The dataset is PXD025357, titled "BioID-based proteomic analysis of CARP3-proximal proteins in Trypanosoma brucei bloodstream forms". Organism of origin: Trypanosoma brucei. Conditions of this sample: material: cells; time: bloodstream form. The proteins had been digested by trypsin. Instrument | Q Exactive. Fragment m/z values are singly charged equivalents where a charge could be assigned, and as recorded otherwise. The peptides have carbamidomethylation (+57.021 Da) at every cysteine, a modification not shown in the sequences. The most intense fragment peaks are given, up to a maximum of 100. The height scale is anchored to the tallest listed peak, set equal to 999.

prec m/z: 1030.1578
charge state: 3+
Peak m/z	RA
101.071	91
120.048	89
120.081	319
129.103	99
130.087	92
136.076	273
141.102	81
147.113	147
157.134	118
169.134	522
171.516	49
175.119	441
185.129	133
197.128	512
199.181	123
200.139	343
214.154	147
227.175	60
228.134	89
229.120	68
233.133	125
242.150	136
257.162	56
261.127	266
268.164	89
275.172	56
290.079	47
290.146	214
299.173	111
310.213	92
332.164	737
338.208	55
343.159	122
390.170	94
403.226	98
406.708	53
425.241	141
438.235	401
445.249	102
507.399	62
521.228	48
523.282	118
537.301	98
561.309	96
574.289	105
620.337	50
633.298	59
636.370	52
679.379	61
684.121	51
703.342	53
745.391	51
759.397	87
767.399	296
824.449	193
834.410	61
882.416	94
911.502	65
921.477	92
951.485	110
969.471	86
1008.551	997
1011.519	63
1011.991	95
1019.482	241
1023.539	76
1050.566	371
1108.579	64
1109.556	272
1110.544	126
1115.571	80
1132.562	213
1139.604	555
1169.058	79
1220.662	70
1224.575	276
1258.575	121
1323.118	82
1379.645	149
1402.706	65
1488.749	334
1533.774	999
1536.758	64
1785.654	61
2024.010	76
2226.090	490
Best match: ALM[Oxidation]LECEGFEQYISGVILHDETVYQK
Match probability: 99%
Precursor error: -1.7 ppm
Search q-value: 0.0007
Source protein: Fructose-bisphosphate aldolase, glycosomal (ALD, P07752)
Location: 71-96
Observed mass: 3087.452 Da
Stretches of unproven order: A1-L2, C6-E7, G8-F9, E10-I13, S14-I17, E21-T22
Peaks accounted for:
332.164  b3
2226.090  y19
438.235  y3
1488.749  y13
120.081  immonium F
767.399  y6
136.076  immonium Y
1019.482  y8
1132.562  y9
147.113  y1
185.129  b2
157.134  a2
574.289  b5
445.249  b4
129.103  y1-H2O
537.301  y4
882.416  y7
390.170  internal-M[Oxidation]LE
130.087  y1-NH3
101.071  immonium Q
268.164  b3-CH4SO
1169.058  y20-H2O++
1011.519  y17++
275.172  y2
257.162  y2-H2O
620.337  y5-H2O